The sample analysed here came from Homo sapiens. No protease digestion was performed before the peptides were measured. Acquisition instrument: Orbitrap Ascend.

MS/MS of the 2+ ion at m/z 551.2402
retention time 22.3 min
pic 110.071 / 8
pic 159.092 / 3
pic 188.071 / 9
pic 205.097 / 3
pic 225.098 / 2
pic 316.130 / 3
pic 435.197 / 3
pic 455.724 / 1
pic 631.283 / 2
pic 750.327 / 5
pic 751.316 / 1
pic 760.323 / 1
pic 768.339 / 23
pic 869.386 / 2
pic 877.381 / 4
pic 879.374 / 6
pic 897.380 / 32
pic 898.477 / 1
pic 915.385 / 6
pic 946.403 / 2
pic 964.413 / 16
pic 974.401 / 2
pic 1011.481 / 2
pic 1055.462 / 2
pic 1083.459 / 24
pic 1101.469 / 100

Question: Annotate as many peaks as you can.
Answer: y1 +W (205.097), y7 (877.381), y8 +S (964.413), b2 +HS (225.098), b7 (768.339), b8 +E (897.380), y2-H2O (316.130), y8-H2O (946.403), b7-H2O (750.327), b7-NH3 (751.316), b8-H2O (879.374), a8 (869.386), p (1101.469), H immonium (110.071), W immonium (159.092)

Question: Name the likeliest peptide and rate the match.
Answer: HSRQGSDEW (high, 99%)

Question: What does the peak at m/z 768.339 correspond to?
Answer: The ion b7 accounts for m/z 768.339: the first 7 residues (HSRQGSD), charge 1+.

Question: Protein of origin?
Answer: Protein Smaug homolog 2 (SAMD4B, Q5PRF9), residues 167 to 175.